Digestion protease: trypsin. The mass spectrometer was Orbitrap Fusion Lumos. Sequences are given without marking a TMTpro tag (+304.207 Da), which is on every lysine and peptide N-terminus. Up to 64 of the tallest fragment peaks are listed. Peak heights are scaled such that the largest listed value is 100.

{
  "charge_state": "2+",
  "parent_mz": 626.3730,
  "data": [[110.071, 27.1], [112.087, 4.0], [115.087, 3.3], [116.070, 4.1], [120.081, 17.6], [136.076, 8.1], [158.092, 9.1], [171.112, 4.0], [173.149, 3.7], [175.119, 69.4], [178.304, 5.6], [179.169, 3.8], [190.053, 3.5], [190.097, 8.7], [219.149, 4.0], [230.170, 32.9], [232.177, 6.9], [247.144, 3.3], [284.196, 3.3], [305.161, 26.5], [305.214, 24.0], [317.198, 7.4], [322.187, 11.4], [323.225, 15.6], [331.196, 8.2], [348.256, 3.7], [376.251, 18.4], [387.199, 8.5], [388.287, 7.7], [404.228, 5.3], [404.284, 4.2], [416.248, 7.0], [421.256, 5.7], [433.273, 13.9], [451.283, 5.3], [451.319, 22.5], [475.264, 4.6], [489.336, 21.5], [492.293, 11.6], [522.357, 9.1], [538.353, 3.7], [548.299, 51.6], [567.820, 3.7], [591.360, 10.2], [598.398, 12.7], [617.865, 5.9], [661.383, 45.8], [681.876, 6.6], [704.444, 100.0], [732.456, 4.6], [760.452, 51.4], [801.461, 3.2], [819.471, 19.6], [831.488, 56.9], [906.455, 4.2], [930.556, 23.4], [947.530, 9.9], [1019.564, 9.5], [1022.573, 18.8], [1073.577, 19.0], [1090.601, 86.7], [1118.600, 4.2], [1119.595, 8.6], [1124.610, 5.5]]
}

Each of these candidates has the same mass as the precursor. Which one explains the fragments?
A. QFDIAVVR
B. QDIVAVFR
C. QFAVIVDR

Select B (QDIVAVFR). Matched b and y ion counts: 3 for A, 13 for B and 3 for C.

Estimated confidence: very strong, 99%
Annotation: y1 = 175.119; y2 = 322.187; y3 = 421.256; y4 = 492.293; y5 = 591.360; y6 = 704.444; y7 = 819.471; b1 = 433.273; b2 = 548.299; b3 = 661.383; b4 = 760.452; b5 = 831.488; b6 = 930.556; y1-NH3 = 158.092; y2-NH3 = 305.161; y3-NH3 = 404.228; y4-NH3 = 475.264; y7-H2O = 801.461; a4 = 732.456; int(VA) = 171.112; int(VF-CO) = 219.149; int(VF) = 247.144; int(IVA) = 284.196; imm R-NH3 = 112.087; imm F = 120.081; tag ion = 305.214